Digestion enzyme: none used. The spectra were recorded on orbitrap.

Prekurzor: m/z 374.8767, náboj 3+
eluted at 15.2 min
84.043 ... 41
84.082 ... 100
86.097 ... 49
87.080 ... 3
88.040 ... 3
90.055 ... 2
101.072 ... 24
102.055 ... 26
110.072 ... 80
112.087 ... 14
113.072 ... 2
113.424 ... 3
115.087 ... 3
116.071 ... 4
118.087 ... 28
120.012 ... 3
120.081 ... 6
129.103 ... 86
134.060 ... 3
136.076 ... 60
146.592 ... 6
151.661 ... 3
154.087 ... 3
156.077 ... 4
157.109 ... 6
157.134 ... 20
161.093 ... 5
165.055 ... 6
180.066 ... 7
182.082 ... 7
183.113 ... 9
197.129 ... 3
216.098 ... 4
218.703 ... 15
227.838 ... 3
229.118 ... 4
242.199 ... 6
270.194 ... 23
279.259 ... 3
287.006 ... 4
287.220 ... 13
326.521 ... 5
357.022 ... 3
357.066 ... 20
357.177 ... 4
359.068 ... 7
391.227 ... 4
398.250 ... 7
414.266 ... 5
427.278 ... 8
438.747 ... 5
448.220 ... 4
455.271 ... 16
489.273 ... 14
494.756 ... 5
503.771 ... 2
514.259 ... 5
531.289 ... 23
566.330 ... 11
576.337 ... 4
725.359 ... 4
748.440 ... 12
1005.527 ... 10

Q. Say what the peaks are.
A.
mz,ion
118.09,y1 +V
531.29,y4 +RQE
725.36,y6 +GH
270.19,b2 +RL
398.25,b3 +Q
455.27,b4 +G
748.44,b6 +HR
438.75,b7++ +Q
1005.53,b8 +E
229.12,y2-H2O
357.18,y3-H2O
514.26,y4-NH3
494.76,b8-NH3++
242.20,a2
427.28,a4
84.04,immonium E-H2O
86.10,immonium L/I
101.07,immonium Q
102.06,immonium E
110.07,immonium H
112.09,immonium R-NH3

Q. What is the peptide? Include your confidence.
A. RLQGHRQEV
How sure: confident, 99%

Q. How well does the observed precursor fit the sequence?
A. The m/z calculates to 374.8757, so the error is +2.6 ppm.

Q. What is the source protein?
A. Fizzy-related protein homolog (FZR1, Q9UM11), residues 308 to 316.

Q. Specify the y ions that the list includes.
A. y1, y4 and y6.

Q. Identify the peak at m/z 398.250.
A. The peak at m/z 398.250 comes from b3, that is, the first 3 residues (RLQ), charge 1+.